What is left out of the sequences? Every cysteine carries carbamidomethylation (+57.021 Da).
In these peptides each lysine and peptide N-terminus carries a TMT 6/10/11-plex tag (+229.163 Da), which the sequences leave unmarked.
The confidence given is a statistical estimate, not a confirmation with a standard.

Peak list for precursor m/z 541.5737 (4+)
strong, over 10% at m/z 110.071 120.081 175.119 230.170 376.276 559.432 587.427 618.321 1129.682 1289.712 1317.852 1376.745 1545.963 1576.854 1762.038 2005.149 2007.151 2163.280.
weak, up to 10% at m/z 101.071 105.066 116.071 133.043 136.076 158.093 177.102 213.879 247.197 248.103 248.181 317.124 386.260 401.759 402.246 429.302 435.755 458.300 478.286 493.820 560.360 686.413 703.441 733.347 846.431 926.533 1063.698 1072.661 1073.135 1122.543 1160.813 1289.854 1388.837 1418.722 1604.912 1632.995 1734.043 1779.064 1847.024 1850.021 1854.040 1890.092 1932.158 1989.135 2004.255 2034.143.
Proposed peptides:
1. KPKFELDSEQVR	99%
Molecular formula: C89[13C]12H166N21[15N]3O27; Theoretical neutral mass: 2162.2668 Da; Explained intensity: 53%; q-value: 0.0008; Organism: Homo sapiens; Observed mass: 2162.266 Da; Order taken from the database: P2-K3, F4-E5
Interpreted peaks: 2163.280 (precursor+) | 230.170 (whole tag) | 120.081 (immonium F) | 1545.963 (b7+) | 1576.854 (y11+) | 559.432 (a1+) | 175.119 (y1+) | 618.321 (y5+) | 1762.038 (b9+) | 1317.852 (b5+) | 587.427 (b1+) | 1289.854 (a5+) | 846.431 (y7+) | 1890.092 (b10+) | 1632.995 (b8+) | 101.071 (immonium Q) | 1734.043 (a9+) | 158.093 (y1-NH3+) | 402.246 (y3+) | 733.347 (y6+) | 1122.543 (y9+)

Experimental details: The specimen is from Homo sapiens. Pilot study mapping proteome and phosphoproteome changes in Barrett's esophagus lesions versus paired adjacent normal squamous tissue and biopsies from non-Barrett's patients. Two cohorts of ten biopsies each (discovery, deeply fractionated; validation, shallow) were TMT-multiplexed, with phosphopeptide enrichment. Sample details: material: esophageal biopsy; multiplexed: Barrett's esophagus, paired adjacent normal and non-Barrett's control biopsies. Proteins were subjected to digestion with trypsin. Acquired on Q Exactive HF-X. Fragment m/z values are singly charged equivalents where a charge could be assigned, and as recorded otherwise.